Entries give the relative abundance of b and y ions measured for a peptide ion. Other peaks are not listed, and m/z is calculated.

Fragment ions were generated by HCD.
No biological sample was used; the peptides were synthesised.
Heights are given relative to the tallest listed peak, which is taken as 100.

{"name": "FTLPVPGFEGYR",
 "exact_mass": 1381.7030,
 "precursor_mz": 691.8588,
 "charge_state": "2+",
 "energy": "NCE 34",
 "peaks": [[175.1190, 13, "y1"], [249.1234, 13, "b2"], [395.2037, 9, "y3"], [413.1981, 31, "y7 2+"], [459.2602, 1, "b4"], [462.7323, 1, "y8 2+"], [524.2463, 3, "y4"], [567.8007, 1, "y10 2+"], [671.3148, 2, "y5"], [728.3362, 10, "y6"], [825.3890, 97, "y7"], [924.4574, 7, "y8"], [1021.5101, 100, "y9"], [1134.5942, 8, "y10"], [1235.6418, 1, "y11"]]}

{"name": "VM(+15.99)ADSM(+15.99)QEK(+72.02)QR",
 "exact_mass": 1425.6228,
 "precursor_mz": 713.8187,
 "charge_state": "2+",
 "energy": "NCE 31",
 "peaks": [[175.1190, 47, "y1"], [247.1111, 85, "b2"], [303.1775, 26, "y2"], [318.1482, 22, "b3"], [433.1751, 13, "b4"], [503.2936, 46, "y3"], [520.2072, 2, "b5"], [555.2482, 4, "y8 2+"], [590.7668, 7, "y9 2+"], [632.3362, 63, "y4"], [664.2845, 16, "y10 2+"], [667.2426, 3, "b6"], [760.3948, 36, "y5"], [795.3011, 3, "b7"], [907.4302, 11, "y6"], [924.3438, 3, "b8"], [994.4622, 46, "y7"], [1109.4891, 61, "y8"], [1180.5262, 100, "y9"], [1327.5616, 3, "y10"]]}

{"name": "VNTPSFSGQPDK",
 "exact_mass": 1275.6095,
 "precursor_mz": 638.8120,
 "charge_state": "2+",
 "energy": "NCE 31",
 "peaks": [[147.1128, 24, "y1"], [214.1186, 80, "b2"], [262.1397, 8, "y2"], [315.1663, 19, "b3"], [359.1925, 48, "y3"], [412.2191, 5, "b4"], [481.7325, 23, "y9 2+"], [487.2511, 8, "y4"], [532.2563, 16, "y10 2+"], [544.2725, 5, "y5"], [589.2778, 3, "y11 2+"], [631.3046, 31, "y6"], [778.3730, 16, "y7"], [865.4050, 22, "y8"], [918.4316, 5, "b9"], [962.4578, 100, "y9"], [1063.5055, 17, "y10"], [1177.5483, 1, "y11"]]}

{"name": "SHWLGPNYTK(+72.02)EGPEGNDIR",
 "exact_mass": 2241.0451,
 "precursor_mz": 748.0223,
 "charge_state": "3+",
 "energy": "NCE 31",
 "peaks": [[175.1190, 74, "y1"], [225.0982, 35, "b2"], [288.2030, 79, "y2"], [291.1452, 2, "b5 2+"], [352.1721, 8, "y6 2+"], [396.6930, 2, "b7 2+"], [400.6985, 29, "y7 2+"], [403.2299, 24, "y3"], [411.1775, 34, "b3"], [478.2247, 16, "b8 2+"], [524.2616, 22, "b4"], [574.2944, 42, "y5"], [581.2831, 19, "b5"], [593.7886, 2, "y10 2+"], [678.3358, 4, "b6"], [693.3279, 15, "b11 2+"], [703.3369, 30, "y6"], [725.8441, 9, "y12 2+"], [792.3787, 37, "b7"], [800.3897, 47, "y7"], [857.4112, 90, "y8"], [859.9026, 1, "y15 2+"], [916.4447, 12, "y16 2+"], [920.4185, 9, "b16 2+"], [955.4421, 15, "b8"], [977.9319, 7, "b17 2+"], [986.4537, 100, "y9"], [1034.4740, 6, "b18 2+"], [1056.4897, 31, "b9"], [1186.5698, 16, "y10"], [1256.6058, 6, "b10"], [1287.6176, 15, "y11"], [1385.6484, 1, "b11"], [1450.6809, 1, "y12"]]}

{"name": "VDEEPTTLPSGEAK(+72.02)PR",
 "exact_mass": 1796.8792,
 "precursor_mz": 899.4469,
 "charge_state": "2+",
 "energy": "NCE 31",
 "peaks": [[175.1190, 64, "y1"], [215.1026, 10, "b2"], [272.1717, 14, "y2"], [344.1452, 15, "b3"], [457.2405, 3, "y8 2+"], [472.2878, 2, "y3"], [473.1878, 5, "b4"], [543.3250, 4, "y4"], [663.3566, 6, "y12 2+"], [671.2883, 1, "b6"], [727.8779, 1, "y13 2+"], [772.3359, 1, "b7"], [816.4210, 3, "y7"], [885.4200, 5, "b8"], [913.4738, 100, "y8"], [1026.5579, 7, "y9"], [1069.5048, 1, "b10"], [1127.6055, 6, "y10"], [1228.6532, 3, "y11"], [1325.7059, 20, "y12"], [1454.7485, 1, "y13"], [1583.7911, 1, "y14"]]}

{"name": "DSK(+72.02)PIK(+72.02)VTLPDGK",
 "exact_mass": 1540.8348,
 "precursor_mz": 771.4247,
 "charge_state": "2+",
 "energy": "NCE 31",
 "peaks": [[147.1128, 12, "y1"], [203.0663, 6, "b2"], [204.1343, 26, "y2"], [319.1612, 5, "y3"], [403.1823, 58, "b3"], [416.2140, 92, "y4"], [500.2351, 5, "b4"], [521.8108, 2, "y9 2+"], [529.2980, 19, "y5"], [570.3372, 55, "y10 2+"], [613.3192, 5, "b5"], [630.3457, 39, "y6"], [670.3952, 15, "y11 2+"], [713.9112, 1, "y12 2+"], [729.4141, 26, "y7"], [813.4352, 3, "b6"], [912.5037, 1, "b7"], [929.5302, 27, "y8"], [1013.5513, 2, "b8"], [1042.6143, 11, "y9"], [1139.6670, 100, "y10"], [1339.7832, 1, "y11"]]}

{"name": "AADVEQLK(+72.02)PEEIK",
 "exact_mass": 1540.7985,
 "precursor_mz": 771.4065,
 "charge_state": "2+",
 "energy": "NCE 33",
 "peaks": [[143.0815, 12, "b2"], [147.1128, 15, "y1"], [258.1085, 58, "b3"], [260.1969, 12, "y2"], [357.1768, 16, "b4"], [389.2395, 5, "y3"], [486.2195, 5, "b5"], [518.2820, 3, "y4"], [614.2780, 5, "b6"], [615.3348, 100, "y5"], [727.3621, 5, "b7"], [815.4509, 36, "y6"], [928.5350, 23, "y7"], [1056.5935, 15, "y8"], [1185.6361, 25, "y9"], [1284.7046, 3, "y10"], [1399.7314, 3, "y11"]]}

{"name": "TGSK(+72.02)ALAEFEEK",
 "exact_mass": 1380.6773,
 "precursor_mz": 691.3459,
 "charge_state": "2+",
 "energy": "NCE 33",
 "peaks": [[147.1128, 100, "y1"], [159.0764, 9, "b2"], [276.1554, 51, "y2"], [405.1980, 36, "y3"], [489.2505, 10, "b9 2+"], [752.3461, 33, "y6"], [977.4938, 31, "b9"], [1106.5364, 56, "b10"], [1235.5790, 34, "b11"]]}

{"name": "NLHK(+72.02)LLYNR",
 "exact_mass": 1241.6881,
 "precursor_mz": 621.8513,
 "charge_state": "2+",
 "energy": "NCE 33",
 "peaks": [[175.1190, 28, "y1"], [228.1343, 11, "b2"], [289.1619, 6, "y2"], [365.1932, 26, "b3"], [452.2252, 20, "y3"], [508.2878, 80, "y7 2+"], [564.8298, 6, "y8 2+"], [565.3093, 39, "y4"], [678.3933, 79, "y5"], [791.4774, 4, "b6"], [878.5094, 100, "y6"], [1015.5684, 50, "y7"]]}

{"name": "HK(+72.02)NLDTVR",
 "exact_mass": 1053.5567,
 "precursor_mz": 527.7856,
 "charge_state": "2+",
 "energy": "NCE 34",
 "peaks": [[175.1190, 56, "y1"], [274.1874, 4, "y2"], [338.1823, 51, "b2"], [375.2350, 40, "y3"], [391.1956, 3, "b6 2+"], [452.2252, 6, "b3"], [490.2620, 8, "y4"], [565.3093, 7, "b4"], [603.3461, 13, "y5"], [680.3362, 13, "b5"], [717.3890, 100, "y6"], [781.3839, 5, "b6"], [917.5051, 99, "y7"]]}

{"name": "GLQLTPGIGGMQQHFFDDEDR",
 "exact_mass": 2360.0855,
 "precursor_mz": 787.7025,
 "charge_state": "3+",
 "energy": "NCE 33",
 "peaks": [[171.1128, 38, "b2"], [175.1190, 55, "y1"], [290.1459, 18, "y2"], [299.1714, 63, "b3"], [412.2554, 10, "b4"], [419.1885, 30, "y3"], [513.3031, 14, "b5"], [534.2155, 29, "y4"], [649.2424, 16, "y5"], [762.8123, 9, "y12 2+"], [791.3230, 27, "y13 2+"], [796.3108, 30, "y6"], [847.8650, 11, "y14 2+"], [876.3757, 11, "y15 2+"], [924.9021, 100, "y16 2+"], [943.3792, 47, "y7"], [975.4260, 10, "y17 2+"], [1080.4381, 40, "y8"], [1208.4967, 12, "y9"], [1336.5553, 11, "y10"], [1467.5957, 4, "y11"], [1524.6172, 7, "y12"], [1581.6387, 17, "y13"], [1694.7228, 3, "y14"]]}

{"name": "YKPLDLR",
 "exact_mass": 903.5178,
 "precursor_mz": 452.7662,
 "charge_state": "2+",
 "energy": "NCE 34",
 "peaks": [[175.1190, 21, "y1"], [288.2030, 71, "y2"], [292.1656, 6, "b2"], [307.1870, 10, "y5 2+"], [371.2345, 1, "y6 2+"], [403.2299, 4, "y3"], [516.3140, 6, "y4"], [613.3668, 100, "y5"], [741.4617, 1, "y6"]]}

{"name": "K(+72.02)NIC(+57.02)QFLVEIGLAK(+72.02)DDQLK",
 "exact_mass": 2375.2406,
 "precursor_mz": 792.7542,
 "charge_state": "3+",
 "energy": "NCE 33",
 "peaks": [[147.1128, 12, "y1"], [260.1969, 8, "y2"], [315.1663, 12, "b2"], [388.2554, 10, "y3"], [409.7163, 2, "y6 2+"], [428.2504, 14, "b3"], [445.2349, 7, "y7 2+"], [501.7769, 4, "y8 2+"], [503.2824, 21, "y4"], [530.2877, 2, "y9 2+"], [586.8297, 2, "y10 2+"], [618.3093, 35, "y5"], [818.4254, 57, "y6"], [889.4625, 68, "y7"], [1002.5466, 26, "y8"], [1059.5681, 100, "y9"], [1172.6521, 20, "y10"], [1301.6947, 18, "y11"], [1400.7632, 8, "y12"]]}

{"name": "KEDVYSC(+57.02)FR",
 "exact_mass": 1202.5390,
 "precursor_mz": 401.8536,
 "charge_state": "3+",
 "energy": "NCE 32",
 "peaks": [[161.5973, 2, "y2 2+"], [175.1190, 100, "y1"], [241.6126, 5, "y3 2+"], [258.1448, 11, "b2"], [285.1287, 3, "y4 2+"], [322.1874, 26, "y2"], [373.1718, 18, "b3"], [472.2402, 60, "b4"], [482.2180, 38, "y3"], [569.2501, 97, "y4"], [635.3035, 18, "b5"], [722.3356, 6, "b6"], [732.3134, 11, "y5"]]}